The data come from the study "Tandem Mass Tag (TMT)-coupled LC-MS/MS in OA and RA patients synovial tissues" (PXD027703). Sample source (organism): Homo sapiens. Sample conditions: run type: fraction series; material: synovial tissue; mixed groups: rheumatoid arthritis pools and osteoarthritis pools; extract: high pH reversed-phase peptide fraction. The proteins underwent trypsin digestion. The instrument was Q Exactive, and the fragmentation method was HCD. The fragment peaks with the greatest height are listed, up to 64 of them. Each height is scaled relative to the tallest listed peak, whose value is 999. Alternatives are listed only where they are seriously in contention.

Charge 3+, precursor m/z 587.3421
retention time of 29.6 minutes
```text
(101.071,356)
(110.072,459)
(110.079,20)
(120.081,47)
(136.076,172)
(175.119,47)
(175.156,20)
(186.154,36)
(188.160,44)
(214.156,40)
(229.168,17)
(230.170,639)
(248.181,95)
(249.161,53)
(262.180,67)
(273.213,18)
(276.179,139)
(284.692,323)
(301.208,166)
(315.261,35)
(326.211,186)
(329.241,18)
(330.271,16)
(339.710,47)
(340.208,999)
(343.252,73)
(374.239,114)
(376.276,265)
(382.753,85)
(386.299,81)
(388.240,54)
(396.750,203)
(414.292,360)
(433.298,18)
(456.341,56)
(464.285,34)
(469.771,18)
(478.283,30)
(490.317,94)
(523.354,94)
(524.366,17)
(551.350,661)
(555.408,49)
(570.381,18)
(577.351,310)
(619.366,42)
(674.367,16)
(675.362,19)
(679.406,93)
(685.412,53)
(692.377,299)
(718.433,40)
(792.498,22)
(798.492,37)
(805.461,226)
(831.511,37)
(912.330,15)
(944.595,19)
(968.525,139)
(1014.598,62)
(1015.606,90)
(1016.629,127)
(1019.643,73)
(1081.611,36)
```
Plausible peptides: {"(tmt)-AIHQLYLDSNK(tmt)": "99%"}
Modifications: a TMT 6/10/11-plex tag on the N-terminus and a TMT 6/10/11-plex tag on K11; Molecular formula: C74[13C]8H132N18[15N]2O22; Precursor mass error: +0.6 ppm; Intensity explained: 73%; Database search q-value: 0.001; From protein: Prolargin (PRELP, P51888); Location: 243-253; Protein's organism: Homo sapiens; Termini: one end was not made by the enzyme; Stretches of unproven order: none
Fragment ions:
Imm-Q	101.07
Imm-H	110.07
Imm-Y	136.08
cleaved tag	230.17
a1	273.21
b3^2	276.18
b1	301.21
b4^2	340.21
y1	376.28
a2	386.30
b5-NH3^2	388.24
b5^2	396.75
b2	414.29
b6-NH3^2	469.77
b6^2	478.28
y2	490.32
a3	523.35
b3	551.35
y3	577.35
y4-H2O	674.37
b4	679.41
y4	692.38
b5	792.50
y5	805.46
y6	968.53
y7	1081.61